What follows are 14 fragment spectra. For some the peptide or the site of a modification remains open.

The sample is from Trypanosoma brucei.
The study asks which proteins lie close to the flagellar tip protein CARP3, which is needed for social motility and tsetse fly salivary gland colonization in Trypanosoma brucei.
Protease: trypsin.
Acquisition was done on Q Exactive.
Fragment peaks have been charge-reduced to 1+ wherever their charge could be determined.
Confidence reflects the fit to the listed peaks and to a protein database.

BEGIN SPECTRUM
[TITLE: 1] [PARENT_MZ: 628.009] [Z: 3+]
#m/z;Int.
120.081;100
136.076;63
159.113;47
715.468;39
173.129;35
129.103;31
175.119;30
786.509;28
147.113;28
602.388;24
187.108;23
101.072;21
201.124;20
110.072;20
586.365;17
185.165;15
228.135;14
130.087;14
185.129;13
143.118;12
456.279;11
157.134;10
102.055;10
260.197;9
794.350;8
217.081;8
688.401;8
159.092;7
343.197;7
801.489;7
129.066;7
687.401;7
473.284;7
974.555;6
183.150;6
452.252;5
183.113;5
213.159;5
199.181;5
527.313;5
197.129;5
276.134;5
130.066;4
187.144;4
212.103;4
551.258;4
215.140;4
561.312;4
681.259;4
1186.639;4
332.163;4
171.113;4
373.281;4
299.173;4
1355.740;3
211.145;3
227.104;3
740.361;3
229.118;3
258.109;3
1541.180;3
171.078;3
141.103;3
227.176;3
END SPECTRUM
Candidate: SVFQENYNLALTQLLK isolated at M+1, probability 90%
Protein's organism: Trypanosoma brucei
Order not shown by the fragments: S1-V2, F3-L9, T12-Q13
Fragment annotation: 147.113 -> y1, 260.197 -> y2, 373.281 -> y3, 187.144 -> y3++, 602.388 -> y5, 715.468 -> y6, 786.509 -> y7, 187.108 -> b2, 129.103 -> y1-H2O, 130.087 -> y1-NH3, 159.113 -> a2, 157.134 -> int(LA-CO), 185.129 -> int(LA), 197.129 -> int(LT-H2O), 199.181 -> int(LL-CO), 215.140 -> int(LT), 227.176 -> int(LL), 228.135 -> int(NL), 258.109 -> int(QE), 276.134 -> int(FQ), 299.173 -> int(NLA), 343.197 -> int(LTQ), 456.279 -> int(LTQL), 101.072 -> immonium Q, 102.055 -> immonium E, 120.081 -> immonium F, 136.076 -> immonium Y

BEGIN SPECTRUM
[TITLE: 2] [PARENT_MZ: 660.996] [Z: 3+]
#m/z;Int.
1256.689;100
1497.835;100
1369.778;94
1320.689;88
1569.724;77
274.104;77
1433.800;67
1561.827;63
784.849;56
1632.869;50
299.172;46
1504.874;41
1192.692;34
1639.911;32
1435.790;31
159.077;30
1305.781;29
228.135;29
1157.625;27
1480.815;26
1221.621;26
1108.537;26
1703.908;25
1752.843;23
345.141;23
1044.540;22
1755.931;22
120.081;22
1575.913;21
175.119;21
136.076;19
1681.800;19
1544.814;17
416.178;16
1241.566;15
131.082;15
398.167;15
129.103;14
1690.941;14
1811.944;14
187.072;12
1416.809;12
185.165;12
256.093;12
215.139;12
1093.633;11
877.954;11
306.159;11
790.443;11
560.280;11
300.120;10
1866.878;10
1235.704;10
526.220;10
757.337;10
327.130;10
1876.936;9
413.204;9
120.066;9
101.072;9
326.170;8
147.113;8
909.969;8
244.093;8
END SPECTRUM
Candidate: LNALPTEYRPGFEGEMR isolated at M+1, probability 60%
Fragment annotation: 175.119 -> y1, 306.159 -> y2, 1241.566 -> y10, 1681.800 -> y14, 1752.843 -> y15, 1866.878 -> y16, 228.135 -> b2, 299.172 -> b3, 120.081 -> immonium F, 136.076 -> immonium Y

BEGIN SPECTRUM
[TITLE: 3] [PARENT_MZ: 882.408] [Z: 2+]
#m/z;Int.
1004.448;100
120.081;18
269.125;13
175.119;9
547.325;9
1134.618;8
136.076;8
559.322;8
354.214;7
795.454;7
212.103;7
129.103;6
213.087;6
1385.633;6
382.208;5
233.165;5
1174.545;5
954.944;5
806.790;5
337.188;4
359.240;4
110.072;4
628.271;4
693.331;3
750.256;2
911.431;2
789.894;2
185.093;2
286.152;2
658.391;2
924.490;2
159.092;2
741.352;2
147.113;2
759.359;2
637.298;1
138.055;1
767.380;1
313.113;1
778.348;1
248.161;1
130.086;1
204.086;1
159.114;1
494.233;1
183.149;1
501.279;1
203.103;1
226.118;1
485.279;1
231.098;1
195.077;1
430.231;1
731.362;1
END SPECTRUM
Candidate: ETFPNGIPEC(+57.02)GSDALR isolated at M+1, probability 90%
Protein's organism: Trypanosoma brucei
Order not shown by the fragments: E1-T2, P4-N5, G6-I7, P8-E9, C10-D13, A14-L15
Fragment annotation: 175.119 -> y1, 359.240 -> y3, 778.348 -> y7, 1004.448 -> y9, 1174.545 -> y11, 1385.633 -> y13, 693.331 -> y13++, 231.098 -> b2, 759.359 -> b7, 213.087 -> b2-H2O, 628.271 -> b6-H2O, 741.352 -> b7-H2O, 203.103 -> a2, 212.103 -> int(PN), 269.125 -> int(PNG), 382.208 -> int(PNGI), 120.081 -> immonium F

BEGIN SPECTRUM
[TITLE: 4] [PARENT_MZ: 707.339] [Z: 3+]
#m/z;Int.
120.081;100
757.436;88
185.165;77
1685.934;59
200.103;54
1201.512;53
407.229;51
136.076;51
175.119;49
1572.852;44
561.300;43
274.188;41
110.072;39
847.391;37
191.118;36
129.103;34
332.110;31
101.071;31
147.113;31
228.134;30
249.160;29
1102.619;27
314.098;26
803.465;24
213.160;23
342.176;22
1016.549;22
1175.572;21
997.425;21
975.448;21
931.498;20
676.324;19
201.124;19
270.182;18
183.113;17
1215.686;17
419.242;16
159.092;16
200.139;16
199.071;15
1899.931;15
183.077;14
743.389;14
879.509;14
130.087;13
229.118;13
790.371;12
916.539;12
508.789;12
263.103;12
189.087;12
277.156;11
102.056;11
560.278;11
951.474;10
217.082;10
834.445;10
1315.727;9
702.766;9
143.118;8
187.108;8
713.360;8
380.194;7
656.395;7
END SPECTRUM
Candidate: IYSEQFADSM(+15.99)SSPQIIMR isolated at M+1, probability 55%
Fragment annotation: 175.119 -> y1, 419.242 -> y3, 757.436 -> y6, 931.498 -> y8, 676.324 -> y12++, 277.156 -> b2, 249.160 -> a2, 101.071 -> immonium Q, 102.056 -> immonium E, 120.081 -> immonium F, 136.076 -> immonium Y

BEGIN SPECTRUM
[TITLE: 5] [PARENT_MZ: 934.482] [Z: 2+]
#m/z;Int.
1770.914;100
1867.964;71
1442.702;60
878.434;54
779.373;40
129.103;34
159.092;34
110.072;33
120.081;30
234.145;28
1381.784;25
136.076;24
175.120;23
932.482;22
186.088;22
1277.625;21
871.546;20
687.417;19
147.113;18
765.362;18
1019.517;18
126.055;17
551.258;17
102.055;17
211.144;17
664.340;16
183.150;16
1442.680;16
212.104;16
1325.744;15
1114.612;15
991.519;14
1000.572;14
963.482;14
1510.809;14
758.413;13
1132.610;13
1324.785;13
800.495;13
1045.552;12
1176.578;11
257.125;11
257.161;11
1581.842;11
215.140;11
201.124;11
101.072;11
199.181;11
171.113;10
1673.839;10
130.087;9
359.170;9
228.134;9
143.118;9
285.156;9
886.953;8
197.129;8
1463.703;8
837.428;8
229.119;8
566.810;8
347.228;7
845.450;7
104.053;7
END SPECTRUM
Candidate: PPPLWTGGVNIMEEISK, probability 99%
Protein's organism: Trypanosoma brucei
Order not shown by the fragments: P3-L4, G7-V9, M12-E14
Fragment annotation: 147.113 -> y1, 234.145 -> y2, 347.228 -> y3, 963.482 -> y8, 1176.578 -> y11, 1277.625 -> y12, 1463.703 -> y13, 1673.839 -> y15, 837.428 -> y15++, 1770.914 -> y16, 1019.517 -> b10, 1132.610 -> b11, 129.103 -> y1-H2O, 130.087 -> y1-NH3, 1114.612 -> b11-H2O, 1867.964 -> precursor, 359.170 -> int(NIM), 102.055 -> immonium E, 104.053 -> immonium M, 159.092 -> immonium W

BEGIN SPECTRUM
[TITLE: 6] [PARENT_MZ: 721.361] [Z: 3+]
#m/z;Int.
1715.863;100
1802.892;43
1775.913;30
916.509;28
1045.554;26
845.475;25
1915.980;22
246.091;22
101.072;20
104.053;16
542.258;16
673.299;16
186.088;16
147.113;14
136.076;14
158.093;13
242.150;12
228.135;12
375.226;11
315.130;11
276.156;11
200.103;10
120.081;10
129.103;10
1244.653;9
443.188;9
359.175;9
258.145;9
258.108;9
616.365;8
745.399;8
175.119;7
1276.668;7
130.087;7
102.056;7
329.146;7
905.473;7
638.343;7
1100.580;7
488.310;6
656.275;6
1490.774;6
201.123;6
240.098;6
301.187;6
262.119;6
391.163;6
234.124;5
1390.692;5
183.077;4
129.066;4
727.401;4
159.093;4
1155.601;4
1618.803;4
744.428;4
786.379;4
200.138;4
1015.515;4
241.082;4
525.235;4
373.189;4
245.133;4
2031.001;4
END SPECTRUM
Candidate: MNLSPEVDLEEFVTRPER isolated at M+1, probability 99%
Protein's organism: Trypanosoma brucei
Order not shown by the fragments: E6-V7, L9-E17
Fragment annotation: 175.119 -> y1, 638.343 -> y10++, 1390.692 -> y11, 1618.803 -> y13, 1715.863 -> y14, 1802.892 -> y15, 1915.980 -> y16, 1015.515 -> y17++, 246.091 -> b2, 359.175 -> b3, 158.093 -> y1-NH3, 102.056 -> immonium E, 104.053 -> immonium M, 120.081 -> immonium F

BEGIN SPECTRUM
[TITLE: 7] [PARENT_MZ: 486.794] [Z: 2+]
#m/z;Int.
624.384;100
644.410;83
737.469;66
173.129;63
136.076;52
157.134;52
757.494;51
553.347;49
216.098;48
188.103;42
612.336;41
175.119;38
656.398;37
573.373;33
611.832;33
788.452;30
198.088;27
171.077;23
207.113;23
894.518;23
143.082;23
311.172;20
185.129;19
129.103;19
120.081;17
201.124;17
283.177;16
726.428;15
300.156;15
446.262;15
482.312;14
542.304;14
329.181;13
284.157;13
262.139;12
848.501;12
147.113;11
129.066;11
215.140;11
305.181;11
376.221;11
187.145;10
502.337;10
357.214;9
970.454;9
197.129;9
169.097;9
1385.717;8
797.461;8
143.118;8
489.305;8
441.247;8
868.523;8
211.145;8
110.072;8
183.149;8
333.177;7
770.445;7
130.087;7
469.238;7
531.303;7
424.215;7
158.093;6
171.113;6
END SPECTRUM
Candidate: AIDALLATGK, probability 80%
Fragment annotation: 147.113 -> y1, 305.181 -> y3, 376.221 -> y4, 489.305 -> y5, 788.452 -> y8, 185.129 -> b2, 300.156 -> b3, 129.103 -> y1-H2O, 130.087 -> y1-NH3, 656.398 -> y7-NH3, 770.445 -> y8-H2O, 157.134 -> a2

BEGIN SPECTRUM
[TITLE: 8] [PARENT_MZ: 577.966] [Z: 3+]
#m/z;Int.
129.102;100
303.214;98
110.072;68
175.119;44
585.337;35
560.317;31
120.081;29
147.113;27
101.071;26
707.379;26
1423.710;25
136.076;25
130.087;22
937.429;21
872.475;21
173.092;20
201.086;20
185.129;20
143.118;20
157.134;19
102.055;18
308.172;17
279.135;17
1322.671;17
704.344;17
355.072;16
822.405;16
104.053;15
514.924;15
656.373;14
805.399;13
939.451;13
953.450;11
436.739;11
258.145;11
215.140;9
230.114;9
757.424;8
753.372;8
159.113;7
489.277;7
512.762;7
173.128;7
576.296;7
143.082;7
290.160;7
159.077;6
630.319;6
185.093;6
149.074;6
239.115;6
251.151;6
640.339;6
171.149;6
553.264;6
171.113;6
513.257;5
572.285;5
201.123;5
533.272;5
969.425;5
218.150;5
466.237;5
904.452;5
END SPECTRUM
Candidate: GLHTGSLKDDFAADKR isolated at M+1, probability 99%
Protein's organism: Trypanosoma brucei
Order not shown by the fragments: G1-L2, A13-D14
Fragment annotation: 175.119 -> y1, 303.214 -> y2, 489.277 -> y4, 560.317 -> y5, 707.379 -> y6, 822.405 -> y7, 937.429 -> y8, 533.272 -> y9++, 1322.671 -> y12, 1423.710 -> y13, 171.113 -> b2, 308.172 -> b3, 466.237 -> b5, 553.264 -> b6, 512.762 -> b10++, 805.399 -> y7-NH3, 290.160 -> b3-H2O, 143.118 -> a2, 143.082 -> int(AA), 159.077 -> int(TG), 173.128 -> int(SL-CO), 201.123 -> int(SL), 239.115 -> int(HT), 251.151 -> int(LH), 258.145 -> int(GSL), 110.072 -> immonium H, 120.081 -> immonium F

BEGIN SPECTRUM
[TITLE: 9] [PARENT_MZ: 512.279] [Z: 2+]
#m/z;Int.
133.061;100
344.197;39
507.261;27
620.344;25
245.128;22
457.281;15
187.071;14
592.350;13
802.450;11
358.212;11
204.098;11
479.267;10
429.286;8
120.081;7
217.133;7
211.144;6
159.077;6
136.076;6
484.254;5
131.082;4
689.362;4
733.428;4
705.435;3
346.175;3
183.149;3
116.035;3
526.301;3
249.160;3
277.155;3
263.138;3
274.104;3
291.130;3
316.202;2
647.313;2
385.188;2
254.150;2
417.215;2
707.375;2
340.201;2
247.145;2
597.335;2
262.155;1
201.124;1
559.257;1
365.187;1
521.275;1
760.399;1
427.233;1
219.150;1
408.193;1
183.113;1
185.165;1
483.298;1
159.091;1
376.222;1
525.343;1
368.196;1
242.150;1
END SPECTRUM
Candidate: IPFVYISAN, probability 99%
Protein's organism: Trypanosoma brucei
Order not shown by the fragments: I1-P2
Fragment annotation: 133.061 -> y1, 204.098 -> y2, 291.130 -> y3, 211.144 -> b2, 358.212 -> b3, 457.281 -> b4, 620.344 -> b5, 733.428 -> b6, 116.035 -> y1-NH3, 187.071 -> y2-NH3, 274.104 -> y3-NH3, 340.201 -> b3-H2O, 802.450 -> b7-H2O, 183.149 -> a2, 429.286 -> a4, 592.350 -> a5, 705.435 -> a6, 131.082 -> int(SA-CO), 159.077 -> int(SA), 183.113 -> int(IS-H2O), 201.124 -> int(IS), 217.133 -> int(PF-CO), 219.150 -> int(FV-CO), 245.128 -> int(PF), 247.145 -> int(FV), 249.160 -> int(YI-CO), 263.138 -> int(VY), 277.155 -> int(YI), 344.197 -> int(PFV), 376.222 -> int(VYI), 507.261 -> int(PFVY), 707.375 -> int(PFVYIS), 120.081 -> immonium F, 136.076 -> immonium Y

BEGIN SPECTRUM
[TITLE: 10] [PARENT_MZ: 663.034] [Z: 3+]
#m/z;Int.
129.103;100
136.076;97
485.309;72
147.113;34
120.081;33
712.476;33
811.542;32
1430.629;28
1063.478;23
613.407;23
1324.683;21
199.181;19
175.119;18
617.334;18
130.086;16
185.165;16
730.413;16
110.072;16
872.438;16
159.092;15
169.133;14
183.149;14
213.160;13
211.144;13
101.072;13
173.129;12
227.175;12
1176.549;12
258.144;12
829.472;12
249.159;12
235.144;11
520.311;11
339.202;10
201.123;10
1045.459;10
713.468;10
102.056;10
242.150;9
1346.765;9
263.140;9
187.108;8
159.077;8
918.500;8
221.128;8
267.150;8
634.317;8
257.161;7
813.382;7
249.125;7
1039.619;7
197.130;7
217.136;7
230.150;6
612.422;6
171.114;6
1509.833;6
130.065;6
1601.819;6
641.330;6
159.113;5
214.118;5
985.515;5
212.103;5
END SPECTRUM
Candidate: KTFTYN(+0.98)GYSLVVKPLQK, probability 95%
Protein's organism: Trypanosoma brucei
Order not shown by the fragments: K1-T2, F3-T4, N6-G7, Y8-S9, P14-Q16
Fragment annotation: 147.113 -> y1, 485.309 -> y4, 613.407 -> y5, 712.476 -> y6, 811.542 -> y7, 1346.765 -> y12, 1509.833 -> y13, 230.150 -> b2, 641.330 -> b5, 813.382 -> b7, 1063.478 -> b9, 1176.549 -> b10, 129.103 -> y1-H2O, 130.086 -> y1-NH3, 257.161 -> y2-H2O, 258.144 -> y2-NH3, 1045.459 -> b9-H2O, 173.129 -> int(SL-CO), 183.149 -> int(PL-CO), 185.165 -> int(LV-CO), 201.123 -> int(SL), 211.144 -> int(PL), 213.160 -> int(LV), 221.128 -> int(TF-CO), 242.150 -> int(LQ), 249.125 -> int(TF), 339.202 -> int(PLQ), 101.072 -> immonium Q, 120.081 -> immonium F, 136.076 -> immonium Y

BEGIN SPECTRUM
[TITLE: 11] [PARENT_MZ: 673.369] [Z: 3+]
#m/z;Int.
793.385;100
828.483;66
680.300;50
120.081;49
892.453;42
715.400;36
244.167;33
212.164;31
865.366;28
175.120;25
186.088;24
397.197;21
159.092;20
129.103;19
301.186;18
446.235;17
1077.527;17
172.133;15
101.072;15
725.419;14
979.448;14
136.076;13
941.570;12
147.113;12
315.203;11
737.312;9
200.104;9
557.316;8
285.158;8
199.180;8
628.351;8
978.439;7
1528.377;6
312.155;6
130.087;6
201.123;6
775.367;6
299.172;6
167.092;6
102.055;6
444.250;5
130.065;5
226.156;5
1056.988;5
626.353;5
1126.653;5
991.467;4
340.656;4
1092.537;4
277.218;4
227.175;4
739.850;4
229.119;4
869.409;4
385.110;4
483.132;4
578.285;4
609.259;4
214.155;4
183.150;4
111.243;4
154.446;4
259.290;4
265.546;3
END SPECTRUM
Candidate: H(+57.02)STPEALVGQILSALEAPK, probability 55%; else (+57.02)-HSTPEALVGQILSALEAPK, probability 15%
The doubt is over which residue is modified.
Fragment annotation for the first candidate: 147.113 -> y1, 244.167 -> y2, 315.203 -> y3, 444.250 -> y4, 715.400 -> y7, 828.483 -> y8, 941.570 -> y9, 1126.653 -> y11, 609.259 -> b5, 680.300 -> b6, 340.656 -> b6++, 793.385 -> b7, 397.197 -> b7++, 892.453 -> b8, 1077.527 -> b10, 129.103 -> y1-H2O, 130.087 -> y1-NH3, 226.156 -> y2-H2O, 775.367 -> b7-H2O, 167.092 -> a1, 186.088 -> int(GQ), 199.180 -> int(IL-CO), 201.123 -> int(LS), 227.175 -> int(IL), 285.158 -> int(VGQ), 299.172 -> int(GQI), 101.072 -> immonium Q, 102.055 -> immonium E

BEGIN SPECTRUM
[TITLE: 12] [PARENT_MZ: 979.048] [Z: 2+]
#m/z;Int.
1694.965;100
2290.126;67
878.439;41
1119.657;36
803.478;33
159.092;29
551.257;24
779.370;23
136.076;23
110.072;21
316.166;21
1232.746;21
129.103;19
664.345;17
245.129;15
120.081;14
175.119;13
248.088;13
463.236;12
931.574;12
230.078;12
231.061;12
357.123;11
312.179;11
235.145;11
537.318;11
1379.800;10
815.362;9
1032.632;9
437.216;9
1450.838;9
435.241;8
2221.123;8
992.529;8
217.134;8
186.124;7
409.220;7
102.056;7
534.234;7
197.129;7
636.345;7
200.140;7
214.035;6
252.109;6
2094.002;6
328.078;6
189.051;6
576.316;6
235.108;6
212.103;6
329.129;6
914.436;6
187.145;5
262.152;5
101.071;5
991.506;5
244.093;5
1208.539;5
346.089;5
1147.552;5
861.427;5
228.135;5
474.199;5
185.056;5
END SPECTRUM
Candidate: YVPFAFLSTKPVLTFAR, probability 99%
Order not shown by the fragments: Y1-V2, P3-F4, P11-A16
Fragment annotation: 175.119 -> y1, 803.478 -> y7, 931.574 -> y8, 1032.632 -> y9, 1119.657 -> y10, 1232.746 -> y11, 1379.800 -> y12, 1450.838 -> y13, 1694.965 -> y15, 245.129 -> b2-H2O, 235.145 -> a2, 316.166 -> int(PFA), 463.236 -> int(PFAF), 576.316 -> int(PFAFL), 120.081 -> immonium F, 136.076 -> immonium Y

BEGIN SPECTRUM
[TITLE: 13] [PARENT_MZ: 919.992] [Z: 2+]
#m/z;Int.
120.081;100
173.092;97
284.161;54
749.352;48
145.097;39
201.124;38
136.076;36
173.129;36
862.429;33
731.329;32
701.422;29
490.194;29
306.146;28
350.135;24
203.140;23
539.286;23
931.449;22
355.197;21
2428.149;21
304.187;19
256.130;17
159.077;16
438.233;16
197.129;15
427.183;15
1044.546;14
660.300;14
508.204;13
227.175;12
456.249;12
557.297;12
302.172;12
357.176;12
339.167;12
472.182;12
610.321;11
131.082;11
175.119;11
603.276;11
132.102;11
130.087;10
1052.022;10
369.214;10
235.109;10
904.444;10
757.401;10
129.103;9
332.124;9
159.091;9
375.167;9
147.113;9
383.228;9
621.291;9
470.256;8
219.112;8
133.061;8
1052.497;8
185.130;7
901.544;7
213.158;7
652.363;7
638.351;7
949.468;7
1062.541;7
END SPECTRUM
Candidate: SAFSDLGALSLSSVSLTAL, probability 99%
Protein's organism: Trypanosoma brucei
Order not shown by the fragments: S1-A2, S4-D5, G7-A8, S12-L16
Fragment annotation: 132.102 -> y1, 203.140 -> y2, 304.187 -> y3, 159.077 -> b2, 306.146 -> b3, 508.204 -> b5, 621.291 -> b6, 749.352 -> b8, 862.429 -> b9, 949.468 -> b10, 1062.541 -> b11, 185.130 -> y2-H2O, 375.167 -> b4-H2O, 490.194 -> b5-H2O, 603.276 -> b6-H2O, 660.300 -> b7-H2O, 731.329 -> b8-H2O, 931.449 -> b10-H2O, 1044.546 -> b11-H2O, 131.082 -> a2, 284.161 -> int(SLT-H2O), 302.172 -> int(SLT), 332.124 -> int(FSD-H2O), 350.135 -> int(FSD), 357.176 -> int(DLGA), 120.081 -> immonium F

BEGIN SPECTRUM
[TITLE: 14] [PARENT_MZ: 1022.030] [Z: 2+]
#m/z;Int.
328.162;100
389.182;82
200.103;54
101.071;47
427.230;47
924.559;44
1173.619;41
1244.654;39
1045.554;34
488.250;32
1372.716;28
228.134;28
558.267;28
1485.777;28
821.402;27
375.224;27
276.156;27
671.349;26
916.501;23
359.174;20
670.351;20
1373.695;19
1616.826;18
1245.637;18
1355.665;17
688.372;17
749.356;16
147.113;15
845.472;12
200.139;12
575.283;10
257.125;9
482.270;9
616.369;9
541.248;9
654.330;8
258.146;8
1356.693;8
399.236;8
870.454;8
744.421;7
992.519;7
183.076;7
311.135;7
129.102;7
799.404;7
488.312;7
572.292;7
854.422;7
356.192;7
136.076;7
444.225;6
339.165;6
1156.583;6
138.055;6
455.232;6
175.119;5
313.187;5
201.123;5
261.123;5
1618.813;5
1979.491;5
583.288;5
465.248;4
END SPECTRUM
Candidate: AQQVMLQAQEATQQLVEK, probability 99%
Protein's organism: Trypanosoma brucei
Order not shown by the fragments: A1-Q2
Fragment annotation: 147.113 -> y1, 276.156 -> y2, 375.224 -> y3, 488.312 -> y4, 616.369 -> y5, 744.421 -> y6, 845.472 -> y7, 916.501 -> y8, 1045.554 -> y9, 1173.619 -> y10, 1244.654 -> y11, 1372.716 -> y12, 1485.777 -> y13, 1616.826 -> y14, 200.103 -> b2, 328.162 -> b3, 427.230 -> b4, 558.267 -> b5, 671.349 -> b6, 799.404 -> b7, 870.454 -> b8, 129.102 -> y1-H2O, 258.146 -> y2-H2O, 1156.583 -> y10-NH3, 1355.665 -> y12-NH3, 183.076 -> b2-NH3, 311.135 -> b3-NH3, 541.248 -> b5-NH3, 654.330 -> b6-NH3, 399.236 -> a4, 200.139 -> int(QV-CO), 228.134 -> int(QV), 257.125 -> int(QQ), 313.187 -> int(LQA), 356.192 -> int(QQV), 359.174 -> int(QVM), 444.225 -> int(MLQA), 101.071 -> immonium Q